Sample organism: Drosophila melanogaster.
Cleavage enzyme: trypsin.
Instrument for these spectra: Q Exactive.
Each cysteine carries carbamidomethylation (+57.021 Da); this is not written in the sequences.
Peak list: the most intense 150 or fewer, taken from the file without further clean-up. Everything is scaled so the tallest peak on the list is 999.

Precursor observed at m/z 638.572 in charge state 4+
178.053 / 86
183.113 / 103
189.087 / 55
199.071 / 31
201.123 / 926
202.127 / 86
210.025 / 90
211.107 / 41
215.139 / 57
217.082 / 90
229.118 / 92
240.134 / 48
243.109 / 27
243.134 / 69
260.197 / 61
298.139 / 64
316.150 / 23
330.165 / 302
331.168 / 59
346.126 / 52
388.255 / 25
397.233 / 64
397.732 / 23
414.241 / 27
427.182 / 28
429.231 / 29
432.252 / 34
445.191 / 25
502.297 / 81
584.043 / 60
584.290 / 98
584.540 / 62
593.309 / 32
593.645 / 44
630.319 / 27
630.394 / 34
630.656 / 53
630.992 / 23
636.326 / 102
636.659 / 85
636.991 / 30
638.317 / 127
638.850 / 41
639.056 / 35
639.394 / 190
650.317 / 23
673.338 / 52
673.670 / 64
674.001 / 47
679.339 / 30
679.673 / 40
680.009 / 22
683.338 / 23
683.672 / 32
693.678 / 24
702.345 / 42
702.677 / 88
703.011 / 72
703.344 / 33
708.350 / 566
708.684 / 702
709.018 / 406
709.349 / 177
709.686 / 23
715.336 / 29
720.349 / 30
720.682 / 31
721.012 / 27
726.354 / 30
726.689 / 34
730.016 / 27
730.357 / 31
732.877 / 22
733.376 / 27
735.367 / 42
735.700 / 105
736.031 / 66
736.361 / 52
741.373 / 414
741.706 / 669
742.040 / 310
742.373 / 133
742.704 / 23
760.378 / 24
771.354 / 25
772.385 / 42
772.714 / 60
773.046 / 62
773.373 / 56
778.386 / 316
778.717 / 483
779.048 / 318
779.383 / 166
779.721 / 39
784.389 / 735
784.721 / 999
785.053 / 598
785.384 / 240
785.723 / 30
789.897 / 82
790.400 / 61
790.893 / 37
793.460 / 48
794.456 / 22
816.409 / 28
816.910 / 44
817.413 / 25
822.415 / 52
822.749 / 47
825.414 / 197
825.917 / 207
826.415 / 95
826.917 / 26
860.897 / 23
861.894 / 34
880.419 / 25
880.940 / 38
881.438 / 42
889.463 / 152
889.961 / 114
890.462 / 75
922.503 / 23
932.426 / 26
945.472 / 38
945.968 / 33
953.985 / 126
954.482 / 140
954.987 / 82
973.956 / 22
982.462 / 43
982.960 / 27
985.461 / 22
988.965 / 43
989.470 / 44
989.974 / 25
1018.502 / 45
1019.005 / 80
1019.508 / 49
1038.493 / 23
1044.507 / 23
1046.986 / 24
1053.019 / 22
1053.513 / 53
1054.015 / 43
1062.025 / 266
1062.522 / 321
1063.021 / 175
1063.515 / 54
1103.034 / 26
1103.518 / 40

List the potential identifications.
1) SLEVSEEKANQREEEYKNQIK [99%]

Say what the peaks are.
260.197 = y2 +IK, 388.255 = y3 +Q, 502.297 = y4 +N, 630.394 = y5 +K, 793.460 = y6 +Y, 397.233 = y6++, 922.503 = y7 +E, 732.877 = y11++, 789.897 = y12++ +N, 825.414 = y13++ +A, 889.463 = y14++ +K, 593.309 = y14+++, 953.985 = y15++ +E, 636.326 = y15+++, 1018.502 = y16++ +E, 679.339 = y16+++, 1062.025 = y17++ +S, 708.350 = y17+++, 741.373 = y18+++ +V, 784.389 = y19+++ +E, 201.123 = b2 +SL, 330.165 = b3 +E, 429.231 = b4 +V, 816.409 = y13-H2O++, 816.910 = y13-NH3++, 880.940 = y14-NH3++, 945.472 = y15-NH3++, 1053.019 = y17-H2O++, 1053.513 = y17-NH3++, 1103.034 = y18-NH3++, 183.113 = b2-H2O, 189.087 = internal SE-CO, 199.071 = internal SE-H2O, 211.107 = internal EV-H2O, 215.139 = internal LE-CO, 217.082 = internal SE, 229.118 = internal EV, 243.109 = internal NQ, 243.134 = internal LE, 298.139 = internal EVS-H2O, 316.150 = internal EVS, 346.126 = internal SEE, 445.191 = internal EVSE, 202.127 = b2 isotope, 331.168 = b3 isotope, 397.732 = y6++ isotope, 593.645 = y14+++ isotope, 636.659 = y15+++ isotope, 636.991 = y15+++ 2nd isotope, 679.673 = y16+++ isotope, 680.009 = y16+++ 2nd isotope, 708.684 = y17+++ isotope, 709.018 = y17+++ 2nd isotope, 709.349 = y17+++ 3rd isotope, 733.376 = y11++ isotope, 741.706 = y18+++ isotope, 742.040 = y18+++ 2nd isotope, 742.373 = y18+++ 3rd isotope, 784.721 = y19+++ isotope, 785.053 = y19+++ 2nd isotope, 785.384 = y19+++ 3rd isotope, 790.400 = y12++ isotope, 817.413 = y13-NH3++ isotope, 825.917 = y13++ isotope, 826.415 = y13++ 2nd isotope, 826.917 = y13++ 3rd isotope, 881.438 = y14-NH3++ isotope, 889.961 = y14++ isotope, 890.462 = y14++ 2nd isotope, 945.968 = y15-NH3++ isotope, 954.482 = y15++ isotope, 954.987 = y15++ 2nd isotope, 1019.005 = y16++ isotope, 1019.508 = y16++ 2nd isotope, 1054.015 = y17-NH3++ isotope, 1062.522 = y17++ isotope, 1063.021 = y17++ 2nd isotope, 1063.515 = y17++ 3rd isotope

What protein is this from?
Tropomyosin-1, isoforms 33/34 (Tm1, P49455), residues 206 to 226 (not unique: other genes encoding it, 3).

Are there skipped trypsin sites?
3 left uncut: after K8, R12 and K17.

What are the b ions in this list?
b2, b3 and b4.